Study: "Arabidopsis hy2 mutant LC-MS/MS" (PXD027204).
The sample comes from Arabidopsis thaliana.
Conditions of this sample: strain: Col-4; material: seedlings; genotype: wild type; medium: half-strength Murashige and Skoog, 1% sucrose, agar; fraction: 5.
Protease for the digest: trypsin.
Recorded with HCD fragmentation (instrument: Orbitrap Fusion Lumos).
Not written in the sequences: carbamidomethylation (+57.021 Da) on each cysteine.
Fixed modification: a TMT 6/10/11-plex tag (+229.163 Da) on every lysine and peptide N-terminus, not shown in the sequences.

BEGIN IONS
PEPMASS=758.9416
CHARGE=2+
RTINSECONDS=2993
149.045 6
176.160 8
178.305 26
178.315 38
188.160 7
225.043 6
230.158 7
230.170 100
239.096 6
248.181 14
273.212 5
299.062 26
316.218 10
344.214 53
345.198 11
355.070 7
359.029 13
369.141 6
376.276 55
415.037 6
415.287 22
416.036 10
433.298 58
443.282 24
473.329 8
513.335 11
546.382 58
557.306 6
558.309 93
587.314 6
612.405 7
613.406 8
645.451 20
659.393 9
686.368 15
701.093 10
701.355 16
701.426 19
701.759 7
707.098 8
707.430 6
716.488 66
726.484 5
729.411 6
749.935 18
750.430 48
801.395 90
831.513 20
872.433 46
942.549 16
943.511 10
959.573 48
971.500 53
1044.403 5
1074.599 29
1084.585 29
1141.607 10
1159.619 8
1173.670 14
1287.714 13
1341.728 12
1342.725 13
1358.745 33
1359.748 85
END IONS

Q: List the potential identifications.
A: NVDQDAVLGK - 0.99

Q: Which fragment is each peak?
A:
- whole tag, 230.170
- a(1), 316.218
- b(1), 344.214
- y(1), 376.276
- a(2), 415.287
- y(2), 433.298
- b(2), 443.282
- y(3), 546.382
- b(3), 558.309
- y(4), 645.451
- b(4), 686.368
- y(5), 716.488
- p-H2O(2+), 749.935
- p-NH3(2+), 750.430
- b(5), 801.395
- y(6), 831.513
- b(6), 872.433
- y(7)-NH3, 942.549
- a(7), 943.511
- y(7), 959.573
- b(7), 971.500
- y(8), 1074.599
- b(8), 1084.585
- b(9), 1141.607
- y(9), 1173.670